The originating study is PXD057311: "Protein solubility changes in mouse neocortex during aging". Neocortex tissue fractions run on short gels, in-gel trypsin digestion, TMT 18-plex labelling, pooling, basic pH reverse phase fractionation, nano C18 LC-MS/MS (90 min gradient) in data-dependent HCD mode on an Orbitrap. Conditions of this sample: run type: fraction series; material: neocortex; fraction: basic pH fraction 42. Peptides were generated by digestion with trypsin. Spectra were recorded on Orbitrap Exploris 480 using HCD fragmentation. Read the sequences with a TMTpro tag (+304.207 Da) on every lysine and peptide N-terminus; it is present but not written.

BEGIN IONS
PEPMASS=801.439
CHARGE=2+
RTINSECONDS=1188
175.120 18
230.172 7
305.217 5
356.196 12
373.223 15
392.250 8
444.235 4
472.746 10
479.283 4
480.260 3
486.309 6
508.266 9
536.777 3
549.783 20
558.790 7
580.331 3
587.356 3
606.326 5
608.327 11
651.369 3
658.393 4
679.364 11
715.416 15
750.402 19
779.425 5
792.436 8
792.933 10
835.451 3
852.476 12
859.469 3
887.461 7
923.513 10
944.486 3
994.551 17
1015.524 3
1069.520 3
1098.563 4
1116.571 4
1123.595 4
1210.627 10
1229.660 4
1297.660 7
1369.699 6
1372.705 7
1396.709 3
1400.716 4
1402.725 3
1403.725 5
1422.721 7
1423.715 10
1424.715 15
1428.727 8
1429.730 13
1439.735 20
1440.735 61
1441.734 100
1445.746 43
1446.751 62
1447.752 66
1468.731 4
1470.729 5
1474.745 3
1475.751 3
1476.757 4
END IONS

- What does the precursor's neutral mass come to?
  A neutral mass of 1600.863 Da follows from (m/z − 1.00728) × 2.

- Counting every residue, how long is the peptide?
  Peptide length = 13 residues.

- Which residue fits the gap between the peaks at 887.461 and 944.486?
  The difference is 57.025, which corresponds to glycine (G), residue mass 57.021.

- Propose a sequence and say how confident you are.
  #1 SSEAAHGATLPTR [near certain]

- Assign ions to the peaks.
  175.120 → y1
373.223 → y3
486.309 → y4
587.356 → y5
658.393 → y6
715.416 → y7
852.476 → y8
923.513 → y9
994.551 → y10
1123.595 → y11
1210.627 → y12
392.250 → b1
479.283 → b2
608.327 → b3
679.364 → b4
750.402 → b5
887.461 → b6
444.235 → b6(2+)
944.486 → b7
472.746 → b7(2+)
1015.524 → b8
508.266 → b8(2+)
1116.571 → b9
558.790 → b9(2+)
1229.660 → b10
356.196 → y3-NH3
835.451 → y8-NH3
1098.563 → b9-H2O
549.783 → b9-H2O(2+)
606.326 → b10-H2O(2+)
580.331 → a3
651.369 → a4
859.469 → a6
792.436 → precursor-H2O(2+)
792.933 → precursor-NH3(2+)
305.217 → tag ion

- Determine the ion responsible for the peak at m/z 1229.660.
  mz=1229.660; ion=b10; description=the first 10 residues (SSEAAHGATL), charge 1+

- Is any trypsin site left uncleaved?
  No site was missed.

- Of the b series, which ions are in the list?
  b1, b2, b3, b4, b5, b6, b7, b8, b9 and b10.